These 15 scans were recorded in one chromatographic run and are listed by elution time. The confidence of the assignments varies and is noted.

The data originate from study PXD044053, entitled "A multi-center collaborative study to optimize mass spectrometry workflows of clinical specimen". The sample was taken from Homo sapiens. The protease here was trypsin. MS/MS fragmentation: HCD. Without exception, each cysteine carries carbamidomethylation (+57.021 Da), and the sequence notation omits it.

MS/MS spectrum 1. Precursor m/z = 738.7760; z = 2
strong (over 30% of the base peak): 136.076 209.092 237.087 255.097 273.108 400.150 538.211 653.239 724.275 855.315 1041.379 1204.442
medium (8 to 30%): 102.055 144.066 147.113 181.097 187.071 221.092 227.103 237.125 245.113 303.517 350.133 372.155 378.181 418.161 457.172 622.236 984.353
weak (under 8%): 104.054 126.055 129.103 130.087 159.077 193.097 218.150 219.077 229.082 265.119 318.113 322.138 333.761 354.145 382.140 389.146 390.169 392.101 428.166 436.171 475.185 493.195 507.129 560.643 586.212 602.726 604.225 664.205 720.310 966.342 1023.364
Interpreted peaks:
147.113 → y1
218.150 → y2
378.181 → y3
538.211 → y4
653.239 → y5
724.275 → y6
855.315 → y7
428.166 → y7(2+)
984.353 → y8
1041.379 → y9
1204.442 → y10
602.726 → y10(2+)
273.108 → b2
436.171 → b3
493.195 → b4
622.236 → b5
129.103 → y1-H2O
130.087 → y1-NH3
966.342 → y8-H2O
1023.364 → y9-H2O
255.097 → b2-H2O
418.161 → b3-H2O
475.185 → b4-H2O
604.225 → b5-H2O
144.066 → a1
245.113 → a2
159.077 → internal-GE-CO
187.071 → internal-GE
193.097 → internal-YG-CO
221.092 → internal-YG
237.125 → internal-TY-CO
265.119 → internal-TY
318.113 → internal-GEM
322.138 → internal-TYG
350.133 → internal-YGE
389.146 → internal-GEMA
507.129 → internal-ADCC
102.055 → Imm-E
104.054 → Imm-M
136.076 → Imm-Y
Matches:
1. [Acetyl]-ETYGEMADCCAK [fairly confident, 85%]
Mods: acetylation on the N-terminus
Precursor mass error: +0.5 ppm
Matched intensity: 76%
Cleavages seen: 10 of 11
From protein: Albumin (ALB, P02768)

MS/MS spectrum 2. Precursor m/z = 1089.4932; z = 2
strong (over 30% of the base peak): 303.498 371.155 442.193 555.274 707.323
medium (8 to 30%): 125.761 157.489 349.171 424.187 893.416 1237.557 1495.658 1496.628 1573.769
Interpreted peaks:
349.171 → y3
707.323 → y6
893.416 → y8
1237.557 → y11
1495.658 → y14
371.155 → b3
442.193 → b4
555.274 → b5
424.187 → b4-H2O
Matches:
1. [Acetyl]-VDNALQSGNSQESVTEQDSK [tentative, 40%]

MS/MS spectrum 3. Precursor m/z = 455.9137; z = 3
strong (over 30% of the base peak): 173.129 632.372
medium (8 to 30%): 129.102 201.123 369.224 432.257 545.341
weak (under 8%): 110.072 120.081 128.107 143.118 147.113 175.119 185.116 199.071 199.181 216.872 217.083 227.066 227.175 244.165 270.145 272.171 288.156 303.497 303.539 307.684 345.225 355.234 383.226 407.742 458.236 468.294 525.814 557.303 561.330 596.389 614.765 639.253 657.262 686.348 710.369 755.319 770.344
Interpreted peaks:
175.119 → y1
272.171 → y2
369.224 → y3
185.116 → y3(2+)
468.294 → y4
596.389 → y5
355.234 → y6(2+)
525.814 → y9(2+)
561.330 → y10(2+)
657.262 → b6
770.344 → b7
227.066 → b2-H2O
639.253 → b6-H2O
217.083 → a2
110.072 → Imm-H
120.081 → Imm-F
Matches:
1. [Acetyl]-DSAHGFLKVPPR [doubtful, 35%]

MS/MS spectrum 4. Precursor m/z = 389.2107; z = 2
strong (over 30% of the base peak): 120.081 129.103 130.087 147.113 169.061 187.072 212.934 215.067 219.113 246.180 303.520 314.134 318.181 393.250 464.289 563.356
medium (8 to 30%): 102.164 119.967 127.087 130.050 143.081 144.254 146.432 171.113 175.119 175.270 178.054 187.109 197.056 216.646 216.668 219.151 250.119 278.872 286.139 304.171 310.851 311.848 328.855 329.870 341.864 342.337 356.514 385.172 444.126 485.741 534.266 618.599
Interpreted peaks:
147.113 → y1
246.180 → y2
393.250 → y3
464.289 → y4
563.356 → y5
215.067 → b2
314.134 → b3
385.172 → b4
129.103 → y1-H2O
130.087 → y1-NH3
197.056 → b2-H2O
187.072 → a2
286.139 → a3
171.113 → internal-VA
219.113 → internal-AF
318.181 → internal-VAF
120.081 → Imm-F
Matches:
1. [Acetyl]-GDVAFVK [fairly confident, 85%]
Mods: acetylation on the N-terminus
Precursor mass error: -0.0 ppm
Matched intensity: 55%
Cleavages seen: 5 of 6

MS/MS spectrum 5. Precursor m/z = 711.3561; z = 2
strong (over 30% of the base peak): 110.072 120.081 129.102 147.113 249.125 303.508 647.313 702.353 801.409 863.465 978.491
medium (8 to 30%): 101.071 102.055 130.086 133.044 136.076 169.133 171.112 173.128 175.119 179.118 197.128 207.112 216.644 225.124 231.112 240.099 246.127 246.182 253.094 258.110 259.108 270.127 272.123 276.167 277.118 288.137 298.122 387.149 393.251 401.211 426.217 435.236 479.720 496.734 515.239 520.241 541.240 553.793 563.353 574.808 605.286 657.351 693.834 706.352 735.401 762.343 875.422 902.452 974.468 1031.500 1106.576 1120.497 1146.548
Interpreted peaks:
147.113 → y1
246.182 → y2
393.251 → y3
563.353 → y5
735.401 → y7
863.465 → y9
978.491 → y10
1106.576 → y11
553.793 → y11(2+)
479.720 → b9(2+)
515.239 → b10(2+)
129.102 → y1-H2O
130.086 → y1-NH3
298.122 → b2-H2O
426.217 → b3-H2O
541.240 → b4-H2O
288.137 → a2
702.353 → p-H2O(2+)
272.123 → internal-GDV
120.081 → Imm-F
133.044 → Imm-C(cam)
Matches:
1. [Acetyl]-CLKDGAGDVAFVK [fairly confident, 90%]
Mods: acetylation on the N-terminus
Precursor mass error: -3.1 ppm
Matched intensity: 43%
Cleavages seen: 9 of 12
From protein: Serotransferrin (TF, P02787)

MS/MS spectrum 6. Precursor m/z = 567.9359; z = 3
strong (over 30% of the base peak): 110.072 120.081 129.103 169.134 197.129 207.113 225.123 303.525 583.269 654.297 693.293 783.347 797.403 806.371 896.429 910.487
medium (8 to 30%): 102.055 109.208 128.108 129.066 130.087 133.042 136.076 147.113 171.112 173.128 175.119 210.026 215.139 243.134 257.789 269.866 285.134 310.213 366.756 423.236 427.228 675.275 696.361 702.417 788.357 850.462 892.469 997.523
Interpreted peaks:
175.119 → y1
423.236 → y3
583.269 → y4
654.297 → y5
783.347 → y6
896.429 → y7
171.112 → b1
693.293 → b6
806.371 → b7
675.275 → b6-H2O
788.357 → b7-H2O
102.055 → Imm-E
120.081 → Imm-F
133.042 → Imm-C(cam)
Matches:
1. [Acetyl]-KCSTSSLLEACTFR [tentative, 60%]

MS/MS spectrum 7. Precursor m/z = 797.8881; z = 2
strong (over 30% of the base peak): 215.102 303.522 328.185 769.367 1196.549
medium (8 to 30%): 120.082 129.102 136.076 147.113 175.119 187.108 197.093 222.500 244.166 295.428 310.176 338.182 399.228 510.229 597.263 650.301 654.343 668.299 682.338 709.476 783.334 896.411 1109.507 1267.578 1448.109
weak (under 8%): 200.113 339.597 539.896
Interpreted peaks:
175.119 → y1
338.182 → y2
510.229 → y4
597.263 → y5
668.299 → y6
783.334 → y7
896.411 → y8
1109.507 → y11
1196.549 → y12
1267.578 → y13
215.102 → b2
328.185 → b3
399.228 → b4
650.301 → y6-H2O
682.338 → y14-NH3(2+)
197.093 → b2-H2O
310.176 → b3-H2O
187.108 → a2
136.076 → Imm-Y
Matches:
1. [Acetyl]-TALASGGVLDASGDYR [fairly confident, 90%]
Mods: acetylation on the N-terminus
Precursor mass error: -1.1 ppm
Matched intensity: 59%
Cleavages seen: 11 of 15
From protein: Beta-1,4-glucuronyltransferase 1 (B4GAT1, O43505)

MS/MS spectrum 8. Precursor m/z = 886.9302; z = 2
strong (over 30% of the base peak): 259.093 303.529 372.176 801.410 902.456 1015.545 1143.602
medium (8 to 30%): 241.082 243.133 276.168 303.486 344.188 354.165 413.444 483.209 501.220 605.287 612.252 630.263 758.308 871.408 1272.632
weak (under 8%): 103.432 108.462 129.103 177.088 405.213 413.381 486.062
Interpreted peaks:
276.168 → y2
405.213 → y3
605.287 → y5
801.410 → y7
902.456 → y8
1015.545 → y9
1143.602 → y10
1272.632 → y11
259.093 → b2
372.176 → b3
501.220 → b4
630.263 → b5
758.308 → b6
871.408 → b7
241.082 → b2-H2O
354.165 → b3-H2O
483.209 → b4-H2O
612.252 → b5-H2O
344.188 → a3
243.133 → internal-EL
Matches:
1. [Acetyl]-SELEEQLTPVAEETR [fairly confident, 85%]
Mods: acetylation on the N-terminus
Precursor mass error: -1.0 ppm
Matched intensity: 82%
Cleavages seen: 10 of 14
From protein: Apolipoprotein E (APOE, P02649)

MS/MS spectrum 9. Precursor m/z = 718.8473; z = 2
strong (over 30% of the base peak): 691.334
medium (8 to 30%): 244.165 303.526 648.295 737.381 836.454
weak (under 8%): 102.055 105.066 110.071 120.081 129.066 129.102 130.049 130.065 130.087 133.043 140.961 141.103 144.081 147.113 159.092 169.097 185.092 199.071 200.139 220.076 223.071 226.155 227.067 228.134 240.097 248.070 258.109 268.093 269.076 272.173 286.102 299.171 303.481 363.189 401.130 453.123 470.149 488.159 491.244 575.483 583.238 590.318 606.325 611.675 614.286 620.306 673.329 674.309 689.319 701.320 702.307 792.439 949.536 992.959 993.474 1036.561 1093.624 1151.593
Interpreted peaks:
147.113 → y1
363.189 → y3
491.244 → y4
590.318 → y5
737.381 → y6
836.454 → y7
949.536 → y8
1036.561 → y9
1151.593 → y10
286.102 → b2
401.130 → b3
488.159 → b4
129.102 → y1-H2O
130.087 → y1-NH3
268.093 → b2-H2O
269.076 → b2-NH3
470.149 → b4-H2O
583.238 → b5-H2O
129.066 → a1
258.109 → a2
102.055 → Imm-E
120.081 → Imm-F
Matches:
1. [Acetyl]-NEDSLVFVQTDK [fairly confident, 85%]
Mods: acetylation on the N-terminus
Precursor mass error: -2.1 ppm
Matched intensity: 31%
Cleavages seen: 9 of 11
From protein: Alpha-2-macroglobulin (A2M, P01023)

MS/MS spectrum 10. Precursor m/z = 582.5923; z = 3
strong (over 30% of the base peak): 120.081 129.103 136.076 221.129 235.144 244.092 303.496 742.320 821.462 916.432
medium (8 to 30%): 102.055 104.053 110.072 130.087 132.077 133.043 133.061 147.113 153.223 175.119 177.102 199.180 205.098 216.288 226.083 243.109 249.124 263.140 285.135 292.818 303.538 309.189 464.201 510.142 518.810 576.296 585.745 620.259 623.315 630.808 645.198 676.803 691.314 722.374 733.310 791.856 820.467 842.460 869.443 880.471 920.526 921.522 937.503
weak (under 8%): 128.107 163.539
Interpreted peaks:
175.119 → y1
576.296 → y4
691.314 → y5
620.259 → y10(2+)
676.803 → y11(2+)
742.320 → y12(2+)
791.856 → y13(2+)
263.140 → b2
733.310 → y12-H2O(2+)
235.144 → a2
104.053 → Imm-M
133.043 → Imm-C(cam)
136.076 → Imm-Y
Matches:
1. YVMLPVADQDQCIR with a calcium ion in place of two protons (+37.947 Da) (unlocalised) [fairly confident, 90%]
From protein: Haptoglobin (HP, P00738)

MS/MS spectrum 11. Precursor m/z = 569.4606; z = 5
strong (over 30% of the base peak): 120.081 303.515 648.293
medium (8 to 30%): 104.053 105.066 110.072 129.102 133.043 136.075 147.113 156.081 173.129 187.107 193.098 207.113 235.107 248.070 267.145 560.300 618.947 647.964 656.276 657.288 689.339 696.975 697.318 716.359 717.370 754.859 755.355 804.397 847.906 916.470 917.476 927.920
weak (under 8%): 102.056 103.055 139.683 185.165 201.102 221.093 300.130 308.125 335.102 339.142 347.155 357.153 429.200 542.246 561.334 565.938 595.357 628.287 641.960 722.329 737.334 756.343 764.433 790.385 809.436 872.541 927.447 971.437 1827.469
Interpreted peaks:
147.113 → y1
790.385 → y6
927.447 → y7
689.339 → y11(2+)
754.859 → y12(2+)
804.397 → y13(2+)
847.906 → y14(2+)
927.920 → y15(2+)
618.947 → y15(3+)
971.437 → y16(2+)
647.964 → y16(3+)
696.975 → y17(3+)
357.153 → b2
542.246 → b4
656.276 → b5
755.355 → b6
129.102 → y1-H2O
339.142 → b2-H2O
737.334 → b6-H2O
201.102 → a1
628.287 → a5
187.107 → internal-SV
207.113 → internal-FS-CO
235.107 → internal-FS
248.070 → internal-SC
300.130 → internal-QGN
335.102 → internal-SCS
102.056 → Imm-E
104.053 → Imm-M
110.072 → Imm-H
120.081 → Imm-F
133.043 → Imm-C(cam)
136.075 → Imm-Y
648.293 → y16(3+)+i
Matches:
1. [Acetyl]-WQQGNVFSCSVMHEALHNHYTQK [fairly confident, 90%]
Mods: acetylation on the N-terminus
Precursor mass error: -1.3 ppm
Matched intensity: 61%
Cleavages seen: 13 of 22

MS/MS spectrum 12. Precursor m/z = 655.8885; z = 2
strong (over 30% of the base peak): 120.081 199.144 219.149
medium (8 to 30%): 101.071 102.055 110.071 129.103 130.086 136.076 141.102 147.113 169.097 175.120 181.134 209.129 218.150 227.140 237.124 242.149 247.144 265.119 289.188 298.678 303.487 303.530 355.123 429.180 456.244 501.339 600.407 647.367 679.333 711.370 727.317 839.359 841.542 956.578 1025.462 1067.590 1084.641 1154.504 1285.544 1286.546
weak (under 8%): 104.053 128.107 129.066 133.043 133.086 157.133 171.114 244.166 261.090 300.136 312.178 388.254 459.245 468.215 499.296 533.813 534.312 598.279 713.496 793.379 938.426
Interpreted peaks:
147.113 → y1
218.150 → y2
289.188 → y3
388.254 → y4
501.339 → y5
600.407 → y6
713.496 → y7
841.542 → y8
956.578 → y9
1084.641 → y10
227.140 → b2
598.279 → b5
711.370 → b6
129.103 → y1-H2O
130.086 → y1-NH3
1067.590 → y10-NH3
533.813 → y10-H2O(2+)
534.312 → y10-NH3(2+)
209.129 → b2-H2O
199.144 → a2
647.367 → p-NH3(2+)
242.149 → internal-VAA
456.244 → internal-DQLV
101.071 → Imm-Q
Matches:
1. [Acetyl]-ALQDQLVLVAAK [leaning, 80%]

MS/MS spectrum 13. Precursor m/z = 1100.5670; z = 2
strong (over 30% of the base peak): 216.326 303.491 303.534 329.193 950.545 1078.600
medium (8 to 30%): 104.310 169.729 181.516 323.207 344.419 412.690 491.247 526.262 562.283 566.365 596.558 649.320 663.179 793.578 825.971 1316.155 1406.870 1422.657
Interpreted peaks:
329.193 → y3
950.545 → y10
1078.600 → y12
491.247 → b4
562.283 → b5
649.320 → b6
Matches:
1. [Acetyl]-SFTLASSETGVGAPISGPGIPGR [doubtful, 35%]

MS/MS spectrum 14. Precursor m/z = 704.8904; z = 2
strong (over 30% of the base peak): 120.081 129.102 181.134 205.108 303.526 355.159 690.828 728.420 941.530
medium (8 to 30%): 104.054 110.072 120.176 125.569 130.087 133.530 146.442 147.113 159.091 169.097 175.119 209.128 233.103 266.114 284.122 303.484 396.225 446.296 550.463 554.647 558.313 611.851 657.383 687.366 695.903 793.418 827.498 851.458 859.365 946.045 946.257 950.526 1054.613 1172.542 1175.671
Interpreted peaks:
175.119 → y1
558.313 → y4
657.383 → y5
728.420 → y6
827.498 → y7
941.530 → y8
1054.613 → y9
611.851 → y11(2+)
284.122 → b3
355.159 → b4
851.458 → b9
266.114 → b3-H2O
396.225 → internal-PAIN
110.072 → Imm-H
120.081 → Imm-F
Matches:
1. [Acetyl]-GSPAINVAVHVFR [leaning, 80%]

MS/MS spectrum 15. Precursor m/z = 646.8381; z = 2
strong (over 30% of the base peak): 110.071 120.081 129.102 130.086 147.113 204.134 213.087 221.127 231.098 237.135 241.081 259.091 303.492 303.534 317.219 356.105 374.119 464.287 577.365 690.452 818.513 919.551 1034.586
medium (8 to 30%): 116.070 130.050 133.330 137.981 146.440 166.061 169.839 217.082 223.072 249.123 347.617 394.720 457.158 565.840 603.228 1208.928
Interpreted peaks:
147.113 → y1
204.134 → y2
317.219 → y3
464.287 → y4
577.365 → y5
690.452 → y6
818.513 → y8
919.551 → y9
1034.586 → y10
259.091 → b2
374.119 → b3
603.228 → b6
129.102 → y1-H2O
130.086 → y1-NH3
241.081 → b2-H2O
356.105 → b3-H2O
457.158 → b4-H2O
130.050 → a1
231.098 → a2
217.082 → internal-TD
120.081 → Imm-F
Matches:
1. [Acetyl]-DTDTGALLFIGK [fairly confident, 90%]
Mods: acetylation on the N-terminus
Precursor mass error: -3.4 ppm
Matched intensity: 65%
Cleavages seen: 9 of 11